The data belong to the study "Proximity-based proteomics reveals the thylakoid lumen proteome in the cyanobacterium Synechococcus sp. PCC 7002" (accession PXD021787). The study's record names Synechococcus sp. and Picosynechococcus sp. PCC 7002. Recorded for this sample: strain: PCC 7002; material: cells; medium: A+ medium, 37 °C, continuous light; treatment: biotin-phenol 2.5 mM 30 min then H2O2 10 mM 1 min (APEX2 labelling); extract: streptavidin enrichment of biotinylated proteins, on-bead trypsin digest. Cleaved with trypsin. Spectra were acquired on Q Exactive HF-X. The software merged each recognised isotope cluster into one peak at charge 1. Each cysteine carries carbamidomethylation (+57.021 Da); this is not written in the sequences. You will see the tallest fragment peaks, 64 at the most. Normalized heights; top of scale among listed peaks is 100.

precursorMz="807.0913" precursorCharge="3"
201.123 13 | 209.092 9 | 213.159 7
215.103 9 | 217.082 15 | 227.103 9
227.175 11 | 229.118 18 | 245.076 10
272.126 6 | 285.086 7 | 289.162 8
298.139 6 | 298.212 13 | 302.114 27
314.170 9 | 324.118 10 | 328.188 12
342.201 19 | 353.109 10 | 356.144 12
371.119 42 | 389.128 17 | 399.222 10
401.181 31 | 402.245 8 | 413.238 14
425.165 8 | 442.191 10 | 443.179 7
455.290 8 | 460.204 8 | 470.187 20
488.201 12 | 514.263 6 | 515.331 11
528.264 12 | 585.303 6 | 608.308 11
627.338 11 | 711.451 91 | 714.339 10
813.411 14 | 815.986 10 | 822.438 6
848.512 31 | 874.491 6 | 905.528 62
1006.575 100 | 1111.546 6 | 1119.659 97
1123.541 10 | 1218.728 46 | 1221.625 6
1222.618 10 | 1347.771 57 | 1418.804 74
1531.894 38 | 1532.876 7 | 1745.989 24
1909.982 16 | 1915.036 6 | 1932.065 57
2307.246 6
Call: GDESVWDVLAEVITGHPVLLNR
Probability: 99%
Other contenders: none
Formula: C108H171N29O34 | Mass error: -0.9 ppm | Matched intensity: 80% | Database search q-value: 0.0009 | Precursor neutral mass: 2418.252 Da
Annotated peaks: 201.12 internal-EV-CO, 213.16 internal-VL, 215.10 internal-DV, 217.08 internal-ES, 227.18 internal-LL, 229.12 internal-EV, 245.08 internal-DE, 289.16 y2, 302.11 internal-WD, 314.17 internal-LAE, 328.19 internal-DVL, 342.20 internal-EVI, 371.12 b4-H2O, 389.13 b4, 399.22 internal-DVLA, 401.18 internal-VWD, 402.25 y3, 413.24 internal-VLAE, 460.20 a5, 470.19 b5-H2O, 488.20 b5, 514.26 internal-WDVL, 515.33 y4, 711.45 y6, 815.99 y15++, 848.51 y7, 905.53 y8, 1006.58 y9, 1119.66 y10, 1218.73 y11, 1347.77 y12, 1418.80 y13, 1531.89 y14, 1745.99 y16, 1915.04 y17-NH3, 1932.07 y17